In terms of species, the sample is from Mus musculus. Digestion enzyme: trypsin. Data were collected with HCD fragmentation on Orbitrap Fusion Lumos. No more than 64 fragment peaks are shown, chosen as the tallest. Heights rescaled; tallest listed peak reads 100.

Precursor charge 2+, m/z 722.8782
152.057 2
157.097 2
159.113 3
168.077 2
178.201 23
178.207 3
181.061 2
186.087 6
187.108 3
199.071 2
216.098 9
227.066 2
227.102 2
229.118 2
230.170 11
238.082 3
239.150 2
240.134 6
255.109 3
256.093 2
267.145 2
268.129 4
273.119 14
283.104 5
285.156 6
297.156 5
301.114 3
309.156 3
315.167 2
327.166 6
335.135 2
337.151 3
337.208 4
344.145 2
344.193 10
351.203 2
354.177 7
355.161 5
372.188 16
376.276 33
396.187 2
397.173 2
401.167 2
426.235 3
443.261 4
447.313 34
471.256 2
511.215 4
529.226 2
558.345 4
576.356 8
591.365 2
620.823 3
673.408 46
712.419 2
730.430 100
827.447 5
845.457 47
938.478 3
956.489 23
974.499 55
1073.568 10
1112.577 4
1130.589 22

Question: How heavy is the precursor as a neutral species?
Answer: Take the m/z, subtract 1.00728, multiply what remains by 2, and you get 1443.742 Da.

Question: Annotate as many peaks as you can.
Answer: int GV 157.097, a2 159.113, int QG 186.087, b2 187.108, int SQ 216.098, int PE 227.102, int VE 229.118, whole tag 230.170, int SQG-H2O 255.109, int SQG 273.119, int QGV 285.156, b3-H2O 297.156, b3 315.167, int VED 344.145, a4 344.193, b4-H2O 354.177, b4-NH3 355.161, b4 372.188, y1 376.276, int GVED 401.167, a5 443.261, y2 447.313, b5 471.256, y3-H2O 558.345, y3 576.356, y10-H2O 2+ 620.823, y4 673.408, y5-H2O 712.419, y5 730.430, y6-H2O 827.447, y6 845.457, y7-H2O 956.489, y7 974.499, y8 1073.568, y9-H2O 1112.577, y9 1130.589

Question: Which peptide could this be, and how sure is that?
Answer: VSQGVEDGPEAK(+229.16)
Assignment confidence: 0.99

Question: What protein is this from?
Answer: SUMO-activating enzyme subunit 1 (Sae1, Q9R1T2), residues 188 to 199.

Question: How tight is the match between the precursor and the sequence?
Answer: Error +0.7 ppm vs. calculated m/z 722.8777.